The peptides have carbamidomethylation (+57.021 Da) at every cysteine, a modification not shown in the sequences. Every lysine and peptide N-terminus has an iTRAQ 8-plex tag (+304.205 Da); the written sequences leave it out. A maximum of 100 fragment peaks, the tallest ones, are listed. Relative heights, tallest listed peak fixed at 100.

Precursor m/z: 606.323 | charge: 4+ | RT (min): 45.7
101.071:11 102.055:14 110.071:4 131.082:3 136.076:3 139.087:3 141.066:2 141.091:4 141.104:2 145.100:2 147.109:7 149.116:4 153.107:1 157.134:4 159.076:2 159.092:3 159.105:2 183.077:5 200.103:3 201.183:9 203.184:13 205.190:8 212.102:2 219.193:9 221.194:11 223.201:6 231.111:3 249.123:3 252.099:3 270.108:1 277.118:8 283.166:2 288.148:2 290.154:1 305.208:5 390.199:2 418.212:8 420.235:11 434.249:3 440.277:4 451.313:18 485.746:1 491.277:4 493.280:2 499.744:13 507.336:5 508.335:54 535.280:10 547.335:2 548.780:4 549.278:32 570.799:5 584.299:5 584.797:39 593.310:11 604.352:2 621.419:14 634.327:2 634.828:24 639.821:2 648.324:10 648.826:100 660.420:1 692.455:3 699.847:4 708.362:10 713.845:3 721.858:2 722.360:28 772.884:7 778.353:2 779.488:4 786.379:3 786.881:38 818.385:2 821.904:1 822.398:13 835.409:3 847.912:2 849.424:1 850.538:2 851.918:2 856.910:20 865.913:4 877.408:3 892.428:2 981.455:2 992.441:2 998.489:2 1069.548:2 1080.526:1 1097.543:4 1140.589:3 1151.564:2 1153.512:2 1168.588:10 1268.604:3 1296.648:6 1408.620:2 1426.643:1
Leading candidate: DSGRDYVAQFEASALGK (confidence 99%)
Modifications: only the fixed ones
Calculated mass: 2421.2750 Da
Intensity explained: 66%
Bond coverage: 13 of 16
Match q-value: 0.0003
Order taken from the database: S2-D5
Fragment assignments:
mz,ion
648.826,b9++
508.335,y2+
584.797,b8++
786.881,b11++
549.278,b7++
722.360,b10++
856.910,b13-H2O++
451.313,y1+
102.055,imm E
621.419,y3+
822.398,b12++
499.744,b6++
420.235,b1+
101.071,imm Q
1168.588,b8+
418.212,b5++
277.118,int FE
1296.648,b9+
305.208,tag ion
865.913,b13++
779.488,y5+
1097.543,b7+
692.455,y4+
200.103,int AQ
136.076,imm Y
835.409,b5+
131.082,int AS-CO
713.845,b10-NH3++
1140.589,a8+
249.123,int FE-CO
141.066,int AS-H2O
159.076,int AS
981.455,b6-NH3+
850.538,y6+
818.385,b5-NH3+
998.489,b6+
1069.548,a7+
639.821,b9-H2O++
892.428,b14-H2O++
1151.564,b8-NH3+
1080.526,b7-NH3+

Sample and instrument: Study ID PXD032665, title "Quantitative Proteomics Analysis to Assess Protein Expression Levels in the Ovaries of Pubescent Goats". Taxonomy: Capra hircus. Recorded for this sample: strain: Anhui white goat; material: ovary; itraq mix: prepubertal and pubertal ovaries. For digestion, trypsin was used. What were the spectra measured on? Q Exactive HF.